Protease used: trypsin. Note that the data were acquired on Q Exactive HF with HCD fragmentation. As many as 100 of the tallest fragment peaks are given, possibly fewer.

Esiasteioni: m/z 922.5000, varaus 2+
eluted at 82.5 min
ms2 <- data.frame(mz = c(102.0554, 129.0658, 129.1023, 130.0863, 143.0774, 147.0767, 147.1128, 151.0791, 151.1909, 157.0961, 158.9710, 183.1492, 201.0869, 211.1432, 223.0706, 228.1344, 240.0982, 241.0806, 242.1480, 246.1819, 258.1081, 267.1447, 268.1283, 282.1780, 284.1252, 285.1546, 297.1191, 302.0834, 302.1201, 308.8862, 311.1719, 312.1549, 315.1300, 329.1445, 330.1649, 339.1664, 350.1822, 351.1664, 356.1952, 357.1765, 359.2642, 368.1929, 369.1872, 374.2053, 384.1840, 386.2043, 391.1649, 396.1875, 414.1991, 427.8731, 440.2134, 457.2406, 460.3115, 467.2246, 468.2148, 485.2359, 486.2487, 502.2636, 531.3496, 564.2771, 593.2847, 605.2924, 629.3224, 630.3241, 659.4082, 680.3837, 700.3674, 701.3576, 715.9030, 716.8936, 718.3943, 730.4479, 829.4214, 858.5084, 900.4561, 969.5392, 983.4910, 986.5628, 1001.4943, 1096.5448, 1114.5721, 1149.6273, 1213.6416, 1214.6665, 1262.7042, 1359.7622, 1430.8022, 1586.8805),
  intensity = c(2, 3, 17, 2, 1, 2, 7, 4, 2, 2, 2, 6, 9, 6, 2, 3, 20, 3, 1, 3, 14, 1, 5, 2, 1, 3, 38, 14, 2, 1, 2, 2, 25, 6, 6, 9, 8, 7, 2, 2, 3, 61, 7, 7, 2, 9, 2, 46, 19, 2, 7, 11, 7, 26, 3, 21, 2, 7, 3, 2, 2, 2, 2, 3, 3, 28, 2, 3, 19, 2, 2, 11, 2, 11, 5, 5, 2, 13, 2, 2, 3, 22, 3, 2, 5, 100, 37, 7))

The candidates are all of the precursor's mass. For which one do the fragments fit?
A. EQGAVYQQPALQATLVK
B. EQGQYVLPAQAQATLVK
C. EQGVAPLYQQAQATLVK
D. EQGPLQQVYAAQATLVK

Answer: C
Matches among the b and y ions: 12 for A, 12 for B, 20 for C and 11 for D.

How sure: very strong, 99%
Peak identities: 147.1128 y1+ | 246.1819 y2+ | 359.2642 y3+ | 460.3115 y4+ | 531.3496 y5+ | 659.4082 y6+ | 730.4479 y7+ | 858.5084 y8+ | 986.5628 y9+ | 1149.6273 y10+ | 1262.7042 y11+ | 1359.7622 y12+ | 680.3837 y12++ | 1430.8022 y13+ | 715.9030 y13++ | 1586.8805 y15+ | 258.1081 b2+ | 315.1300 b3+ | 414.1991 b4+ | 485.2359 b5+ | 129.1023 y1-H2O+ | 130.0863 y1-NH3+ | 969.5392 y9-NH3+ | 240.0982 b2-H2O+ | 241.0806 b2-NH3+ | 297.1191 b3-H2O+ | 396.1875 b4-H2O+ | 467.2246 b5-H2O+ | 564.2771 b6-H2O+ | 1096.5448 b10-H2O+ | 102.0554 a1+ | 386.2043 a4+ | 457.2406 a5+ | 157.0961 internal GV | 183.1492 internal PL-CO | 211.1432 internal PL | 228.1344 internal GVA | 285.1546 internal QGV | 356.1952 internal QGVA | 374.2053 internal PLY | 502.2636 internal PLYQ | 630.3241 internal PLYQQ | 701.3576 internal PLYQQA